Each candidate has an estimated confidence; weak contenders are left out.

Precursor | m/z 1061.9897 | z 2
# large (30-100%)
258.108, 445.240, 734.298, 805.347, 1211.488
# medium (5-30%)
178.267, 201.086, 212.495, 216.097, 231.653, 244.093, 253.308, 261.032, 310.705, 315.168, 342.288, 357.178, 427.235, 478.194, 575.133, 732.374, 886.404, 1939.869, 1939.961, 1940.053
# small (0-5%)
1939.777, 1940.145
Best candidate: AEGVSQVQIDQYAC[Carbamidomethyl]EPSNK
ID confidence: good
Alternative assignments: none in contention
Mods: carbamidomethylation on C14
Elemental formula: C88H139N25O34S
Calculated mass: 2121.9637 Da
Matched intensity: 61%
Cleavages seen: 6 of 18
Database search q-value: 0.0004
Source protein: Hydroxysteroid dehydrogenase-like protein 2 (g.34319, A0A1B6GCD4)
Residues: 252-270
Residues the ladder does not order: A1-E2, S5-I9, D10-Y12, A13-E15, P16-K19
Peak assignments:
y4 445.240
y7 +AC[Carbamidomethyl]E 805.347
y10 +DQY 1211.488
b2 +AE 201.086
b3 +G 258.108
b4 +V 357.178
y4-H2O 427.235
int. SQ 216.097
int. DQ 244.093
int. VSQ 315.168
int. DQYA 478.194

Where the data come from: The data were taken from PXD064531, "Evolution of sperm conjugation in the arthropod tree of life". Digestion of the proteins employed trypsin. The measurements were made on Orbitrap Fusion Lumos.